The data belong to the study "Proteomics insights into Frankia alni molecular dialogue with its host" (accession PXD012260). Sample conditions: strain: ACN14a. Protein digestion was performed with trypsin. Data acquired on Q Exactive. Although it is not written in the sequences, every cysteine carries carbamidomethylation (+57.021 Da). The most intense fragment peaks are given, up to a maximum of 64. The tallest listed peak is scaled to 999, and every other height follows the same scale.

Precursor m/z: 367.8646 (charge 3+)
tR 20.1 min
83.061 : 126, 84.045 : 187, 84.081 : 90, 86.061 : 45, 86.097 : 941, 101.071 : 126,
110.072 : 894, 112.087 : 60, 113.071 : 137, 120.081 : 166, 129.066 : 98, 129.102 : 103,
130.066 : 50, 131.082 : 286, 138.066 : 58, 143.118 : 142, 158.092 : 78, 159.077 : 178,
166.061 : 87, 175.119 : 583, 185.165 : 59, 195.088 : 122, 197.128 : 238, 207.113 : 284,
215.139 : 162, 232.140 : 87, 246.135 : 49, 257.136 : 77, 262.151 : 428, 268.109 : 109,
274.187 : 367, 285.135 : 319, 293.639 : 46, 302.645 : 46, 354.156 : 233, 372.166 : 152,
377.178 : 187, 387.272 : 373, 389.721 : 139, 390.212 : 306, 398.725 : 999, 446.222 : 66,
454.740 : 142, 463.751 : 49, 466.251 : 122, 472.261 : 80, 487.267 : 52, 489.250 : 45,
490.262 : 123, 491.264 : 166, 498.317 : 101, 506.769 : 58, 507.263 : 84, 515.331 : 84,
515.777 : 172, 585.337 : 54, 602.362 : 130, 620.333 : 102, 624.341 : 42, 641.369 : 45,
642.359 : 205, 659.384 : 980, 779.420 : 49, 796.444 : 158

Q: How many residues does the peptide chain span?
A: Peptide length = 10 residues.

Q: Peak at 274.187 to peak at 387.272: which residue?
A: Difference 113.085, in line with leucine or isoleucine (L/I) (residue mass 113.084).

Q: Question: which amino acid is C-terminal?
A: Residue: arginine (R).

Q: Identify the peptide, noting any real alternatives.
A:
- ASFHGSQLVR (99%)

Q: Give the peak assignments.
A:
84.045 imm(Q-17)
86.097 imm(L/I)
101.071 imm(Q)
110.072 imm(H)
112.087 imm(R-17)
120.081 imm(F)
131.082 a2
158.092 y1-17
159.077 b2
175.119 y1
195.088 HG internal
274.187 y2
285.135 FH internal
354.156 SFH-18 internal
372.166 SFH internal
387.272 y3
389.721 y7-18^2
390.212 y7-17^2
398.725 y7^2
463.751 y8-17^2
472.261 y8^2
506.769 y9-18^2
507.263 y9-17^2
515.331 y4
515.777 y9^2
585.337 y5-17
602.362 y5
641.369 y6-18
642.359 y6-17
659.384 y6
779.420 y7-17
796.444 y7

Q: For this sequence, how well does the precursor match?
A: The computed m/z is 367.8648; the error is therefore -0.7 ppm.

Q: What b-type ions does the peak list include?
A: b2.